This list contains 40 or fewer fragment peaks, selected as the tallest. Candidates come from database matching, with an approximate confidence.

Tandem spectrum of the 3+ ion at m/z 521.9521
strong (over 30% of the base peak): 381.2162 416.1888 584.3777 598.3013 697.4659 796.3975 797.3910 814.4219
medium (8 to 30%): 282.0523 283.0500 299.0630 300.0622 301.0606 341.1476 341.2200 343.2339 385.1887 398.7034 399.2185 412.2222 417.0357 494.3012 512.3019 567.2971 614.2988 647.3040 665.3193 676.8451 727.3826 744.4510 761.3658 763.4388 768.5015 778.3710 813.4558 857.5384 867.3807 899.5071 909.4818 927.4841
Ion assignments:
mz,ion
343.2339,y(3) +VPK
584.3777,y(6) +GAL
697.4659,y(7) +L
768.5015,y(8) +A
665.3193,b(6)
867.3807,b(8) +MA
647.3040,b(6)-H2O
341.2200,int(GALV)
Candidate: ATYTVEMALGALVPK (probable, 90%)
Modifications: none | Theoretical neutral mass: 1562.8378 Da | Precursor error: -2.1 ppm | Cleavages seen: 5 of 14 | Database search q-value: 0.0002 | Measured neutral mass: 1562.834 Da

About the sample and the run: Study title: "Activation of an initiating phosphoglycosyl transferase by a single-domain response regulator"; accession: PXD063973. Sample species: Myxococcus xanthus DK 1622. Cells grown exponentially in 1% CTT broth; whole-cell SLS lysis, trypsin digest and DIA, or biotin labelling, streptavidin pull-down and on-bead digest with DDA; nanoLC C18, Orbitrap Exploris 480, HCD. Protein digestion was performed with trypsin. The instrument was Orbitrap Exploris 480, and the fragmentation method was HCD.